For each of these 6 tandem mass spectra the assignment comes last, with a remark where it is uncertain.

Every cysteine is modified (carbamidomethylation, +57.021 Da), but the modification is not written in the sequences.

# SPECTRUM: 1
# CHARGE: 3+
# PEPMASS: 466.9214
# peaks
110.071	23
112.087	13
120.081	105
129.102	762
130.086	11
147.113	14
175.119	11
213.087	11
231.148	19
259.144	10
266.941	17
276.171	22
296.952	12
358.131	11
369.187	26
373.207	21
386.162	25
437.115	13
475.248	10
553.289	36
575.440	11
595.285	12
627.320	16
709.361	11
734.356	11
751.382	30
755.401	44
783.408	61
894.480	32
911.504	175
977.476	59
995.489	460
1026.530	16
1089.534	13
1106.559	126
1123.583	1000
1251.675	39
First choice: FKPDRPERPEK, probability 99%
Modifications: none
Theoretical neutral mass: 1397.7415 Da
Residues the ladder does not order: P3-D4, P6-R8
Identified fragments:
- y1, 147.113
- y3, 373.207
- y6, 755.401
- y7, 911.504
- y10, 1251.675
- b2, 276.171
- b8, 1026.530
- b9, 1123.583
- y1-18, 129.102
- y1-17, 130.086
- y7-17, 894.480
- b2-17, 259.144
- b5-17, 627.320
- b9-17, 1106.559
- b9-18^2, 553.289
- int(PD), 213.087
- int(PDR), 369.187
- int(PDRPE), 595.285
- int(PDRPER), 751.382
- R-17 immonium, 112.087
- F immonium, 120.081

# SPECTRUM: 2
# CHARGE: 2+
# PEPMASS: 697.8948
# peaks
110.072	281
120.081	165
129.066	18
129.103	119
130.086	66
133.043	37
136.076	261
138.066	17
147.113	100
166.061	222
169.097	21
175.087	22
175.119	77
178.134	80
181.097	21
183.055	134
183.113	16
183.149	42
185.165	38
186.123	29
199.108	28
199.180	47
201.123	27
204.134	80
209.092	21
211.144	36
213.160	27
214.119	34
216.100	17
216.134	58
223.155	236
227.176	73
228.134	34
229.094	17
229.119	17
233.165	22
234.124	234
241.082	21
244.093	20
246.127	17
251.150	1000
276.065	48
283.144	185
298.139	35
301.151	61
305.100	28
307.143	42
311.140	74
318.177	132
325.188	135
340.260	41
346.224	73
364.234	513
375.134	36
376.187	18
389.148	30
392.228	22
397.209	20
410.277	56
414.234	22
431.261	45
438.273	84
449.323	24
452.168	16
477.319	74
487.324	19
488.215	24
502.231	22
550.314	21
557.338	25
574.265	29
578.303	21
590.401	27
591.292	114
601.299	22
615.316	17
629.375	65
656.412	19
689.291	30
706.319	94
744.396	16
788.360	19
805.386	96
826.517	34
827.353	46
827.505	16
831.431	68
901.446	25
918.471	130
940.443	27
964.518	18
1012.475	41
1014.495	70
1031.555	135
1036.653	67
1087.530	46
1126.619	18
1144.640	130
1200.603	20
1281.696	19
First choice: LHLILVDCLNGK, probability 99%
Modifications: only the fixed ones
Theoretical neutral mass: 1393.7752 Da
Residues the ladder does not order: none
Identified fragments:
- y1, 147.113
- y2, 204.134
- y3, 318.177
- y4, 431.261
- y5, 591.292
- y6, 706.319
- y7, 805.386
- y8, 918.471
- y9, 1031.555
- y10, 1144.640
- y11, 1281.696
- b2, 251.150
- b3, 364.234
- b4, 477.319
- b5, 590.401
- y1-18, 129.103
- y1-17, 130.086
- y2-18, 186.123
- y3-17, 301.151
- y4-17, 414.234
- y5-17, 574.265
- y6-17, 689.291
- y7-17, 788.360
- y8-17, 901.446
- y10-18, 1126.619
- b3-18, 346.224
- a2, 223.155
- a4, 449.323
- int(LV-28), 185.165
- int(LI-28), 199.180
- int(LV), 213.160
- int(LI), 227.176
- int(LN), 228.134
- int(DC), 276.065
- int(LIL), 340.260
- int(VDC), 375.134
- int(DCL), 389.148
- int(LVDC), 488.215
- H immonium, 110.072
- C(cam) immonium, 133.043

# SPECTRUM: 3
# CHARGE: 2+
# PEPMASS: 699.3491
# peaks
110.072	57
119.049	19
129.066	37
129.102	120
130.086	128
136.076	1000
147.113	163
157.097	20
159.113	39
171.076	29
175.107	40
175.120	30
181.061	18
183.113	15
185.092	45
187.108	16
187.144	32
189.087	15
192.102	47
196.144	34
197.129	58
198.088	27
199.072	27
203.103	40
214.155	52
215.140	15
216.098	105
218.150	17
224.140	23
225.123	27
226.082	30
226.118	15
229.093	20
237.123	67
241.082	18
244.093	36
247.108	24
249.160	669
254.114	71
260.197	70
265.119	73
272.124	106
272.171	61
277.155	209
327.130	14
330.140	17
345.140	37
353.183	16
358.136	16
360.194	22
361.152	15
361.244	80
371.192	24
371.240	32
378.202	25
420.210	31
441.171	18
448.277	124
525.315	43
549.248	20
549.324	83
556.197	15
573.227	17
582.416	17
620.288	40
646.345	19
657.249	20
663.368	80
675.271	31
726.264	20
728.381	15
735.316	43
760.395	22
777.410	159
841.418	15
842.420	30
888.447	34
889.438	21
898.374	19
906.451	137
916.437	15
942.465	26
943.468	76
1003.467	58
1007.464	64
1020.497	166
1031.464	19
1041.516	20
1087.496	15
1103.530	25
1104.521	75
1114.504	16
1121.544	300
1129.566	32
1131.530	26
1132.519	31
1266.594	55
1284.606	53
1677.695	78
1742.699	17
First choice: IYTNENNTSTLK, probability 99%
Modifications: none
Theoretical neutral mass: 1396.6834 Da
Residues the ladder does not order: none
Identified fragments:
- y1, 147.113
- y2, 260.197
- y3, 361.244
- y4, 448.277
- y5, 549.324
- y6, 663.368
- y7, 777.410
- y8, 906.451
- y9, 1020.497
- y10, 1121.544
- y11, 1284.606
- b2, 277.155
- b3, 378.202
- y1-18, 129.102
- y1-17, 130.086
- y6-17, 646.345
- y8-18, 888.447
- y9-17, 1003.467
- y10-18, 1103.530
- y10-17, 1104.521
- y11-18, 1266.594
- b3-18, 360.194
- a2, 249.160
- int(TS-18), 171.076
- int(TL-28), 187.144
- int(TS), 189.087
- int(TL-18), 197.129
- int(TN-18), 198.088
- int(TL), 215.140
- int(TN), 216.098
- int(NE-18), 226.082
- int(NN), 229.093
- int(YT-28), 237.123
- int(NE), 244.093
- int(YT-18), 247.108
- int(YT), 265.119
- int(TNE-18), 327.130
- int(NNT), 330.140
- int(TNE), 345.140
- int(NEN), 358.136
- Y immonium, 136.076

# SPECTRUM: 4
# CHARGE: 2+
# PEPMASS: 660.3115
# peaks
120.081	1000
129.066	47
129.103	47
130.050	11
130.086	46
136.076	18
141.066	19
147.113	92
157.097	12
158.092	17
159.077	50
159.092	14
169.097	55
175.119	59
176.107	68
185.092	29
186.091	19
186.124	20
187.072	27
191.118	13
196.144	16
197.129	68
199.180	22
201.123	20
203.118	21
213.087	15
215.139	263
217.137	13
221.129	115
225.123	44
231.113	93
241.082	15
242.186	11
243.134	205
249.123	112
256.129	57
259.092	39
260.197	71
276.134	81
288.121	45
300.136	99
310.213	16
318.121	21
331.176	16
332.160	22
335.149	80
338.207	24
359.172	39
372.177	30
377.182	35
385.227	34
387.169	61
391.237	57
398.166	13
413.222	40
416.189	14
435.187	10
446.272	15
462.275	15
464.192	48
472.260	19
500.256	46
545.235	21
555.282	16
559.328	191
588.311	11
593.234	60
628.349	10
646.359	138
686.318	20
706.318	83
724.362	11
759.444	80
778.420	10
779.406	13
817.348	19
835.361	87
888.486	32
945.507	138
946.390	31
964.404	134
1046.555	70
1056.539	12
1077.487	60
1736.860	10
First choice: ELIEELEECR, probability 99%
Modifications: only the fixed ones
Theoretical neutral mass: 1318.6075 Da
Residues the ladder does not order: E1-L2
Identified fragments:
- y1, 175.119
- y2, 335.149
- y3, 464.192
- y4, 593.234
- y5, 706.318
- y6, 835.361
- y7, 964.404
- y8, 1077.487
- b2, 243.134
- y1-17, 158.092
- y2-17, 318.121
- y6-18, 817.348
- y7-18, 946.390
- b2-18, 225.123
- b3-18, 338.207
- a2, 215.139
- int(IEE), 372.177

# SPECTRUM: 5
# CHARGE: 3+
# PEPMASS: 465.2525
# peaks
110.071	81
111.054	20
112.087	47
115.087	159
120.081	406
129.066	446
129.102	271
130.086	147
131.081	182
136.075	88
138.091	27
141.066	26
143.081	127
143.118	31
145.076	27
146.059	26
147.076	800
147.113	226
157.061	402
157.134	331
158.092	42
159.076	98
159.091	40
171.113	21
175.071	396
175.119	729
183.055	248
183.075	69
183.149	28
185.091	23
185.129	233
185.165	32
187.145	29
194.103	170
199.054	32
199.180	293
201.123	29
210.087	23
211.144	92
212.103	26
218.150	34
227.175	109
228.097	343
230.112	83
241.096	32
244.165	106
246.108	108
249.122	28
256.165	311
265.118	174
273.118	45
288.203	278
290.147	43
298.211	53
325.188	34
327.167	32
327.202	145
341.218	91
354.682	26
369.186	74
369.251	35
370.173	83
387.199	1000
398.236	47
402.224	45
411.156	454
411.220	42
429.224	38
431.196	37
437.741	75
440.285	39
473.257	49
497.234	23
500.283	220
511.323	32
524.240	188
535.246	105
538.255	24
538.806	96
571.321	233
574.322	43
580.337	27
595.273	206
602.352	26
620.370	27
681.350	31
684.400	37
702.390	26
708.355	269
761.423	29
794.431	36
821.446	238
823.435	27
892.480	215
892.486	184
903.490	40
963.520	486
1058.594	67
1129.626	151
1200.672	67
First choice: AAPFLAM[Oxidation]MTLRR, probability 35%; AAPFLAMM[Oxidation]TLRR, probability 35%; another sequence or form, probability 30%
Localization is not certain.
Identified fragments, assuming the first:
- y1, 175.119
- y6, 823.435
- b2, 143.081
- b4, 387.199
- b5, 500.283
- b6, 571.321
- y1-17, 158.092
- b4-18, 369.186
- a2, 115.087
- R-17 immonium, 112.087
- F immonium, 120.081

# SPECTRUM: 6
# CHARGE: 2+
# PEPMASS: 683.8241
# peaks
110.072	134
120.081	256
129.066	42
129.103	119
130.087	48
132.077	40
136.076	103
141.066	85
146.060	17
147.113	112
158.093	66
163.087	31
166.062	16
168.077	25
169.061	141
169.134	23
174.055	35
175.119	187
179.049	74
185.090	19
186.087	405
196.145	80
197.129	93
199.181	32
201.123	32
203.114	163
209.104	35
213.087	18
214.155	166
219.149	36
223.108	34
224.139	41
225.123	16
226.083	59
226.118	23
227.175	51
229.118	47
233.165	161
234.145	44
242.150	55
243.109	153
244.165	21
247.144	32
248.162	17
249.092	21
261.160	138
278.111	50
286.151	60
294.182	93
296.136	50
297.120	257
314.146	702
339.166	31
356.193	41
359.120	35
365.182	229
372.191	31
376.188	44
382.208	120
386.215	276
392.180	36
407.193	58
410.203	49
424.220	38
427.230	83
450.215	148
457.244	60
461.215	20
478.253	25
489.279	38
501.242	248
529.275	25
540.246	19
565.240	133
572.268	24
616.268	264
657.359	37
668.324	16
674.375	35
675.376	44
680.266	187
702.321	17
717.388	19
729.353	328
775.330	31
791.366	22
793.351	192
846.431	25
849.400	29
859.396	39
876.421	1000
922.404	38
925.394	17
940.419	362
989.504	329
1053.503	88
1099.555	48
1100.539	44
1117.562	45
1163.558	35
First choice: ANQIFLDDQM[Oxidation]R, probability 99%
Modifications: oxidation on M10
Theoretical neutral mass: 1365.6347 Da
Residues the ladder does not order: A1-N2, Q9-M10
Identified fragments:
- y1, 175.119
- y3, 450.215
- y4, 565.240
- y5, 680.266
- y6, 793.351
- y7, 940.419
- y8, 1053.503
- b2, 186.087
- b3, 314.146
- b4, 427.230
- y3-64, 386.215
- y4-64, 501.242
- y5-64, 616.268
- y6-64, 729.353
- y7-64, 876.421
- y7-18, 922.404
- y8-64, 989.504
- y9-64, 1117.562
- y9-18, 1163.558
- b2-18, 168.077
- b2-17, 169.061
- b3-18, 296.136
- b3-17, 297.120
- b4-17, 410.203
- a2, 158.093
- a3, 286.151
- int(NQI), 356.193
- int(DDQ), 359.120
- int(FLD), 376.188
- F immonium, 120.081

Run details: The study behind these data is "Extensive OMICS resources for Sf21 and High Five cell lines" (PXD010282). The study covers Spodoptera frugiperda and Trichoplusia ni. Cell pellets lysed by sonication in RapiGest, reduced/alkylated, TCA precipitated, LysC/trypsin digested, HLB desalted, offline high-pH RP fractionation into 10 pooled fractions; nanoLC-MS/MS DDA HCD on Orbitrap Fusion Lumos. Protein digestion was performed with trypsin. Processing: isotope clusters collapsed and converted to charge 1; other peaks left as measured.